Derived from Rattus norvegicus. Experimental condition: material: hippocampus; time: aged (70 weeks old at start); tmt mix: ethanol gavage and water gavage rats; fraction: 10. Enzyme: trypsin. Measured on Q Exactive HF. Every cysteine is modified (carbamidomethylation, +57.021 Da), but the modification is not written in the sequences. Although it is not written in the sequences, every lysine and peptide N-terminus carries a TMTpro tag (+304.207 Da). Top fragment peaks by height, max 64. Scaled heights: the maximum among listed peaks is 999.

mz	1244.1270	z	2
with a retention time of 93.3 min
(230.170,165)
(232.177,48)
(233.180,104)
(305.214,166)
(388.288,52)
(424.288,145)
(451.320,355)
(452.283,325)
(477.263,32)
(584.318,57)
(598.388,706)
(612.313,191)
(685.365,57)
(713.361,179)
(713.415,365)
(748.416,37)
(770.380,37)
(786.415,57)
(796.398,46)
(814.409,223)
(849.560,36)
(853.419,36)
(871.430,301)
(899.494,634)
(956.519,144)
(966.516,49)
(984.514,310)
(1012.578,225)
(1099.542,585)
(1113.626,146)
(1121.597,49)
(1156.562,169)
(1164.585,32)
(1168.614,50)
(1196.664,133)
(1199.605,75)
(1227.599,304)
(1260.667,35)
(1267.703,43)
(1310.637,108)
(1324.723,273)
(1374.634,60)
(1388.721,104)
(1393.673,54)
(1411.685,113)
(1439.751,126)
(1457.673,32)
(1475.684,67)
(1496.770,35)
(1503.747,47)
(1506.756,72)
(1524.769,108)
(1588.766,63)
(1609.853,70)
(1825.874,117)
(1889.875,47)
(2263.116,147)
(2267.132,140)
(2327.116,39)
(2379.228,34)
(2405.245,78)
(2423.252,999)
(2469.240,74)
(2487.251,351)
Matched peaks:
y1: 451.320
y2: 598.388
y3: 713.415
y4: 899.494
y5: 1012.578
y6: 1113.626
y7: 1260.667
y9: 1388.721
y10: 1503.747
b1: 452.283
b2: 612.313
b3: 713.361
b4: 814.409
b5: 871.430
b6: 984.514
b7: 1099.542
b8: 1156.562
b9: 1227.599
b10: 1374.634
b11: 1475.684
b12: 1588.766
b14: 1889.875
y7-64: 1196.664
y8-64: 1267.703
y9-64: 1324.723
y10-64: 1439.751
y12-64: 1609.853
b4-18: 796.398
b5-18: 853.419
b10-64: 1310.637
b11-64: 1411.685
b11-18: 1457.673
b12-64: 1524.769
b14-64: 1825.874
a1: 424.288
a2: 584.318
a3: 685.365
a4: 786.415
a6: 956.519
a9: 1199.605
precursor: 2487.251
intact tag: 305.214
Match: FCTTGIDGAM(+15.99)TIWDFK
Confidence in the match: 99%
Modifications: oxidation on M10; Intensity explained: 77%; Backbone bonds with an ion: 15 of 15; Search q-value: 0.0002; Source protein: Actin-related protein 2/3 complex subunit 1A (Arpc1a, Q99PD4); Position in protein: 343-358; Protein's organism: Rattus norvegicus; Measured neutral mass: 2486.239 Da; Order not fixed by the main ion series: none